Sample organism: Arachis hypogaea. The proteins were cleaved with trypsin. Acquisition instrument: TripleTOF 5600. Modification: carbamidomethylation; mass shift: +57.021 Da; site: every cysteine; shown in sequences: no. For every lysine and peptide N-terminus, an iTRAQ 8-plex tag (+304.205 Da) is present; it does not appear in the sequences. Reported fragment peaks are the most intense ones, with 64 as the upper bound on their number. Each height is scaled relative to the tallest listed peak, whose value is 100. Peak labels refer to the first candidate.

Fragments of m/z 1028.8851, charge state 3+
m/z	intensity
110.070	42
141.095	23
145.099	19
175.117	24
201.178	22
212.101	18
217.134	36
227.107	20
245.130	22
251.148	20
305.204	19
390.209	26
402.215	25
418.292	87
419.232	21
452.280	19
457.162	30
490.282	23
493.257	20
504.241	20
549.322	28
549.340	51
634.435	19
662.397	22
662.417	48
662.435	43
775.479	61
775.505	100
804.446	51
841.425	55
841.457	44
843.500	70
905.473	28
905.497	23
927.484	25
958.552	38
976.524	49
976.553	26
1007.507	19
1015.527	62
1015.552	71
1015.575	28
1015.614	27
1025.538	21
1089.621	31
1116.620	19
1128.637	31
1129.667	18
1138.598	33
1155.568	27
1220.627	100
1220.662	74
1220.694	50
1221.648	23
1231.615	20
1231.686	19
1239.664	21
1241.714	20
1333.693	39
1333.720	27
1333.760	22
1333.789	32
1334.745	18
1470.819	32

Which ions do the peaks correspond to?
imm H (110.070), y1+ (175.117), y3-NH3+ (402.215), b1+ (418.292), y4+ (490.282), b2+ (549.340), a3+ (634.435), b3+ (662.417), b4+ (775.505), y8+ (804.446), y9+ (905.473), y18++ (927.484), y10+ (976.524), y11+ (1089.621), b7+ (1116.620), y22++ (1155.568), y12+ (1220.662), b23++ (1333.693), y13+ (1333.720)

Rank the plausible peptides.
  IMLLPEDDPNATHIMIATGTGVAPFR [firm, 99%]

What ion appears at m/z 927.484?
For m/z 927.484, the assignment is y18++: the last 18 residues (PNATHIMIATGTGVAPFR), charge 2+.

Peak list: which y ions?
y1, y4, y8, y9, y10, y11, y12, y13, y18 and y22.